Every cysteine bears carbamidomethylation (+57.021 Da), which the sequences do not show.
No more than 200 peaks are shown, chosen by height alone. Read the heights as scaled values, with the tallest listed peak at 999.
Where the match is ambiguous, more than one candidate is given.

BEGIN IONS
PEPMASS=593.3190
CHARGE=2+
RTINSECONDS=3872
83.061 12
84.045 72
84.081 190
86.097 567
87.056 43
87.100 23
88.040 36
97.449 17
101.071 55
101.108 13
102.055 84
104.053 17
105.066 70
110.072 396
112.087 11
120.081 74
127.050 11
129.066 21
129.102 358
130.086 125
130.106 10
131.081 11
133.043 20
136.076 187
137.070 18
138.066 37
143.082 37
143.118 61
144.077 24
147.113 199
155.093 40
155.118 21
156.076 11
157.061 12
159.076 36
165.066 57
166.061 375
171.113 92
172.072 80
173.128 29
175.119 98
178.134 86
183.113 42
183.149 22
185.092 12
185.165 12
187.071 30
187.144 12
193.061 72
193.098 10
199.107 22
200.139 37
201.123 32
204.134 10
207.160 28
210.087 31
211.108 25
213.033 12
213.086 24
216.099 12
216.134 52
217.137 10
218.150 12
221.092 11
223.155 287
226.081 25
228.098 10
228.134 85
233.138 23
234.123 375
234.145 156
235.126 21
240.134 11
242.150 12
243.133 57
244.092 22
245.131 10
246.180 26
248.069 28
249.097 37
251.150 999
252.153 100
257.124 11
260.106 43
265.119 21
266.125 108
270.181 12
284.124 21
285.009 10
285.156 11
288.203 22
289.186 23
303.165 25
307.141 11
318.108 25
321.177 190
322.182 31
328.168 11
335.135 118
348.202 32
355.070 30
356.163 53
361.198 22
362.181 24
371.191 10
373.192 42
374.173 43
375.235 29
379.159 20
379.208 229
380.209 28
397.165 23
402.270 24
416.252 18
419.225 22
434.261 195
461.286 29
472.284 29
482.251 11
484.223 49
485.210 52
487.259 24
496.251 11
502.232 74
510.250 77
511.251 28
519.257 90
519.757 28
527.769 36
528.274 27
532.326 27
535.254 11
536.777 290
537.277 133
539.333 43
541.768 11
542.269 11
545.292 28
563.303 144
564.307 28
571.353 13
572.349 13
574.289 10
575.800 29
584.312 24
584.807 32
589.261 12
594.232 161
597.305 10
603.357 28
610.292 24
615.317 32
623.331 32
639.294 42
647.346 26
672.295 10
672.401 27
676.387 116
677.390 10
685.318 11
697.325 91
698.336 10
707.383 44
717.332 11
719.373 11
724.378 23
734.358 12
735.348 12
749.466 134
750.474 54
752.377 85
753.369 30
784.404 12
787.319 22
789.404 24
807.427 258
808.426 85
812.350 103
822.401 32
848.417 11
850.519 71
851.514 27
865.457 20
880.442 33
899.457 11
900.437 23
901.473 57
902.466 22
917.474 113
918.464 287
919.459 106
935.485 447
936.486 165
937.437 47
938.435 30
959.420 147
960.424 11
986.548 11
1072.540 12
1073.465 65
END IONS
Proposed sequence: LHQMIELSSK (99%)
Modifications: none
Elemental formula: C51H88N14O16S
Monoisotopic mass: 1184.6223 Da
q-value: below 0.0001
Source protein: Heat shock 70 kDa protein 12A (Hspa12a, Q8K0U4)
Organism: Mus musculus
Residues whose order the peaks leave open: none
Matched peaks: imm. E-H2O = 84.045 | imm. K-NH3 = 84.081 | imm. L/I = 86.097 | imm. L/I M+1 = 87.100 | imm. Q = 101.071 | imm. K = 101.108 | imm. E = 102.055 | imm. M = 104.053 | imm. H = 110.072 | y(1)-H2O = 129.102 | y(1)-NH3 = 130.086 | y(1)-H2O M+1 = 130.106 | y(1) = 147.113 | internal LS-CO = 173.128 | internal LS-H2O = 183.113 | internal LS = 201.123 | y(2)-H2O = 216.134 | internal MI-CO = 217.137 | a(2) = 223.155 | b(2)-H2O = 233.138 | y(2) = 234.145 | internal IE = 243.133 | internal MI = 245.131 | b(2) = 251.150 | b(2) M+1 = 252.153 | internal QM = 260.106 | internal HQ = 266.125 | y(3)-H2O = 303.165 | y(3) = 321.177 | y(3) M+1 = 322.182 | internal MIE-H2O = 356.163 | b(3)-H2O = 361.198 | b(3)-NH3 = 362.181 | internal QMI = 373.192 | internal MIE = 374.173 | b(3) = 379.208 | b(3) M+1 = 380.209 | internal HQM = 397.165 | y(4)-H2O = 416.252 | y(4) = 434.261 | a(4) = 482.251 | internal MIEL = 487.259 | internal QMIE = 502.232 | b(4) = 510.250 | b(4) M+1 = 511.251 | y(9)-H2O++ = 527.769 | y(9)-H2O++ M+1 = 528.274 | y(9)++ = 536.777 | y(9)++ M+1 = 537.277 | y(5)-H2O = 545.292 | y(5) = 563.303 | y(5) M+1 = 564.307 | precursor-H2O++ = 584.312 | precursor-NH3++ = 584.807 | b(5) = 623.331 | y(6) = 676.387 | y(6) M+1 = 677.390 | a(6) = 724.378 | b(6)-NH3 = 735.348 | b(6) = 752.377 | y(7) = 807.427 | y(7) M+1 = 808.426 | b(7) = 865.457 | y(8)-H2O = 917.474 | y(8)-NH3 = 918.464 | y(8) = 935.485 | y(8) M+1 = 936.486 | y(9) = 1072.540

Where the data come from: The specimen is from Mus musculus. Experimental condition: material: whole brain lysate immunoprecipitate; treatment: anti-Gαo IP, GTPγS; dose: 100 µM nucleotide; extract: gel plug in-gel tryptic digest. The sample was digested using trypsin. The instrument was Q Exactive Plus.